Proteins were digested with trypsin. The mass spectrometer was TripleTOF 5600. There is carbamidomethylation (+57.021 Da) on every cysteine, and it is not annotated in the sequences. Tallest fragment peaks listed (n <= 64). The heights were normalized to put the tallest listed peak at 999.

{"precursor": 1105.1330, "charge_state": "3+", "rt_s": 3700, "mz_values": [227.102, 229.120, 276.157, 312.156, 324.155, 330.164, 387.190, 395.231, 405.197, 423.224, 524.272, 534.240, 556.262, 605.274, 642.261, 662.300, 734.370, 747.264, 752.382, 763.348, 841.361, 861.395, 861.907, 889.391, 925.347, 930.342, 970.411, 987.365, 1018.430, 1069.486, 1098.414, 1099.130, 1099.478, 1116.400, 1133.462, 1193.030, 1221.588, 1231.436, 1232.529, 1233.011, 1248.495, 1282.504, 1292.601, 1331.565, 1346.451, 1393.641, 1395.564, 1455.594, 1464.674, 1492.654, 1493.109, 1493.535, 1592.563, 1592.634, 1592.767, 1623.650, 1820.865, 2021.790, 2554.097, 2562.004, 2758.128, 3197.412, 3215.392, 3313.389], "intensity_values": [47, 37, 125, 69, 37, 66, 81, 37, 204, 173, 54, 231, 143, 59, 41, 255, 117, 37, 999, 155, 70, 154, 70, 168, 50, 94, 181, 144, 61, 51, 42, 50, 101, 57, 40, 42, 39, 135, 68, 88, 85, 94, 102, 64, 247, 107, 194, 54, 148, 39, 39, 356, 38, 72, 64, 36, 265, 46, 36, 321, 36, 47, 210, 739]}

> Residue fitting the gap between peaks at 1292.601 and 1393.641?
Difference 101.040, in line with threonine (T) (residue mass 101.048).

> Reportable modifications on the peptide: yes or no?
Yes. Mods: phosphorylation on S23.

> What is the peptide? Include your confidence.
EVTPEPVPENEATAQEVFDDEGS[+79.9663]TGAEEEK
Certainty: 0.98

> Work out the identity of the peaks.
{"internal-PE": 227.102, "b2": 229.120, "y2": 276.157, "b3-H2O": 312.156, "internal-PEP": 324.155, "b3": 330.164, "y3-H2O": 387.190, "y3": 405.197, "internal-PEPV": 423.224, "y4": 534.240, "b5": 556.262, "y5": 605.274, "y6": 662.300, "b7-H2O": 734.370, "y13 2+": 747.264, "b7": 752.382, "y7": 763.348, "y9-H3PO4": 889.391, "y16 2+": 925.347, "y8": 930.342, "y9": 987.365, "y10-H3PO4": 1018.430, "y10-H2O": 1098.414, "parent-H2O 3+": 1099.130, "y10": 1116.400, "y11-H3PO4": 1133.462, "y11": 1231.436, "y23-H3PO4 2+": 1232.529, "y12-H3PO4": 1248.495, "b12": 1292.601, "y12": 1346.451, "b13": 1393.641, "y13-H3PO4": 1395.564, "b14": 1464.674, "y13": 1493.535, "b15": 1592.767, "y15-H3PO4": 1623.650, "b17": 1820.865, "y18": 2021.790, "b24-H3PO4": 2554.097, "y23": 2562.004, "y25": 2758.128, "parent": 3313.389}

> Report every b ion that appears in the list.
b2, b3, b5, b7, b12, b13, b14, b15 and b17.